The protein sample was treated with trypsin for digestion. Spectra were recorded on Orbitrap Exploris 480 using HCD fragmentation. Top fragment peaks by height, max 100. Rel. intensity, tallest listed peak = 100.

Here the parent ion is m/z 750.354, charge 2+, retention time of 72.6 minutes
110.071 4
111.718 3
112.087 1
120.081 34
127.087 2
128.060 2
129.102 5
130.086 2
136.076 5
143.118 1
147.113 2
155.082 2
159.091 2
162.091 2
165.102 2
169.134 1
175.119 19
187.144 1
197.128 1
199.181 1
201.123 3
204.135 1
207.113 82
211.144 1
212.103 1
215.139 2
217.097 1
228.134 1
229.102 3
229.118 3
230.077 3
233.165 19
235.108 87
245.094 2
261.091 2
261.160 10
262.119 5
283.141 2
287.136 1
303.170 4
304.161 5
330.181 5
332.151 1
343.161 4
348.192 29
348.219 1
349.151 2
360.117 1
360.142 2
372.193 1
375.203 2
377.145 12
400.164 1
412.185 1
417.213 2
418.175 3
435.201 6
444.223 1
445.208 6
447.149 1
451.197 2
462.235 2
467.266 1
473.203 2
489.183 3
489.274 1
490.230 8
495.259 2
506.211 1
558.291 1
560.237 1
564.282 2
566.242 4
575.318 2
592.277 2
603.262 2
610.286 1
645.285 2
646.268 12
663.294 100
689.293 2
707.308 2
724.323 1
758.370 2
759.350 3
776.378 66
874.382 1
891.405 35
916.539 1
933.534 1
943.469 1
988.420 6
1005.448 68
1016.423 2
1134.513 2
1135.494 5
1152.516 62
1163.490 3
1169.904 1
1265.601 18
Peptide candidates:
#1 SFLFNDLPMMER [99%]
Mods: none
Calculated monoisotopic mass: 1498.6949 Da
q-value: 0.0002
Residues the ladder does not order: S1-F2
Ions assigned: y1 at 175.119, y2 at 304.161, y3 at 435.201, y4 at 566.242, y5 at 663.294, y6 at 776.378, y7 at 891.405, y8 at 1005.448, y9 at 1152.516, y10 at 1265.601, b2 at 235.108, b3 at 348.192, b4 at 495.259, b6 at 724.323, y2-NH3 at 287.136, y3-NH3 at 418.175, y5-H2O at 645.285, y5-NH3 at 646.268, y6-H2O at 758.370, y6-NH3 at 759.350, y7-NH3 at 874.382, y8-NH3 at 988.420, y9-H2O at 1134.513, y9-NH3 at 1135.494, b2-H2O at 217.097, b3-H2O at 330.181, b5-NH3 at 592.277, b6-NH3 at 707.308, a2 at 207.113, a4 at 467.266, DL-CO internal at 201.123, LP internal at 211.144, PM internal at 229.102, DL internal at 229.118, ND internal at 230.077, FL-CO internal at 233.165, ME internal at 261.091, FL internal at 261.160, FN internal at 262.119, NDL internal at 343.161, PMM internal at 360.142, LFN internal at 375.203, FND internal at 377.145, PMME internal at 489.183, LFND internal at 490.230, immonium R-NH3 at 112.087, immonium F at 120.081